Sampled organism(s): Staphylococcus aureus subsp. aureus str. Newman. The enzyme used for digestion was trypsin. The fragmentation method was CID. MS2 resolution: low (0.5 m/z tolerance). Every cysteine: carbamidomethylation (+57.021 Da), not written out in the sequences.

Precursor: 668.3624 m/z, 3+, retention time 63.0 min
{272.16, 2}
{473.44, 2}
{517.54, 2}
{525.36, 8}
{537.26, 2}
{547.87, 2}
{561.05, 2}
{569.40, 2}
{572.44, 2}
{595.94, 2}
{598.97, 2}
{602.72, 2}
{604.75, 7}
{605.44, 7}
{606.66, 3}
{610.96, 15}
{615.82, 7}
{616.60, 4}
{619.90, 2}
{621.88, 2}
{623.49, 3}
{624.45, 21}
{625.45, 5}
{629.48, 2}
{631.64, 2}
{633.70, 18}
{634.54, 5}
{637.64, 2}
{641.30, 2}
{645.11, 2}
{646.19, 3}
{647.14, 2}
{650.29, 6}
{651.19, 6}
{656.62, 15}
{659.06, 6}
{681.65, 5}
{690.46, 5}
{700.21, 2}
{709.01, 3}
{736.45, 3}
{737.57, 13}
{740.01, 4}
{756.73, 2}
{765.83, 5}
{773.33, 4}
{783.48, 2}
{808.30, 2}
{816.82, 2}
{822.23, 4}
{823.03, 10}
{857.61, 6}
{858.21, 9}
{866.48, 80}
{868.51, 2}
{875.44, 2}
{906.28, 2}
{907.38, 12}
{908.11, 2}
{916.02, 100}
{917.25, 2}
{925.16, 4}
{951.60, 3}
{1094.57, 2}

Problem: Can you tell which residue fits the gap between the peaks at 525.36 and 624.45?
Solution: Delta = 99.09; match: valine (V) (residue mass 99.07).

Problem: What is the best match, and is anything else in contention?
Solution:
- TAVSNNADNK[Label:13C(6)15N(2)]NELVSLAVK[Label:13C(6)15N(2)] | confident

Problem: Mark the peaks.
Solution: y5 (525.36) | y6 (624.45) | y7 (737.57) | y11++ (615.82) | y13++ (709.01) | y15++ (823.03) | y17++ (916.02) | y18++ (951.60) | b3 (272.16) | b8 (773.33) | b12++ (633.70) | b13++ (690.46) | b14++ (740.01) | b17++ (875.44) | b18++ (925.16) | b7-NH3 (641.30) | y8 or y16++ (866.48) | y17-H2O++ or y17-NH3++ (907.38) | y6 13C (625.45)

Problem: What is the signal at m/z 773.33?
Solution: The ion observed at m/z 773.33 is b8. It represents the first 8 residues (TAVSNNAD), charge 1+.

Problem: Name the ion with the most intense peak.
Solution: Ion y17++ is the peak at m/z 916.02: the last 17 residues (VSNNADNKNELVSLAVK), charge 2+.

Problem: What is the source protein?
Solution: Small ribosomal subunit protein bS20 (rpsT, A6QHC8), residues 37 to 55.